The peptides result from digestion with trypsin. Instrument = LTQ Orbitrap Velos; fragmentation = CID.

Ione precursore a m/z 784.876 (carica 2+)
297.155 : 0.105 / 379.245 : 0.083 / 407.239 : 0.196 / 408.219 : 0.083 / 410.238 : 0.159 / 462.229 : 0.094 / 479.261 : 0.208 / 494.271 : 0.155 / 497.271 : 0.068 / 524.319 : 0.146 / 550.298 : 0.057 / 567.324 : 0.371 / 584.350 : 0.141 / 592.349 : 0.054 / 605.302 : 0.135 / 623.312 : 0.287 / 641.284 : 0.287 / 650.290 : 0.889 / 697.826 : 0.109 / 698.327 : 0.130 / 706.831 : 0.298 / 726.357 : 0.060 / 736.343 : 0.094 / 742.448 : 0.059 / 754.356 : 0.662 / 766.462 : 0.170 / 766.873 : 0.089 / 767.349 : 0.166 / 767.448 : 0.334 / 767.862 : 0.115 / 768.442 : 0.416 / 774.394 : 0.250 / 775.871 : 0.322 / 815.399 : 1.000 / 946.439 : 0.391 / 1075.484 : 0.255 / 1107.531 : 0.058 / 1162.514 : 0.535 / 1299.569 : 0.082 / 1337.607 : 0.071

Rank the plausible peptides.
- GVIHSEMPQQTEGR	confident, 99%

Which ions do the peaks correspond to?
379.245  a4
407.239  b4
462.229  y4
494.271  b5
605.302  b6-H2O
623.312  b6
641.284  y11-H2O^2+
650.290  y11^2+
697.826  b13^2+
698.327  b13^2+ isotope
706.831  y12^2+
726.357  a7
736.343  b7-H2O
754.356  b7
775.871  parent-H2O^2+
815.399  y7
946.439  y8
1075.484  y9
1107.531  b10
1162.514  y10
1299.569  y11
1337.607  b12

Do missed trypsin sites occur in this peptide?
Zero missed sites.

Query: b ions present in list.
b4, b5, b6, b7, b10, b12 and b13.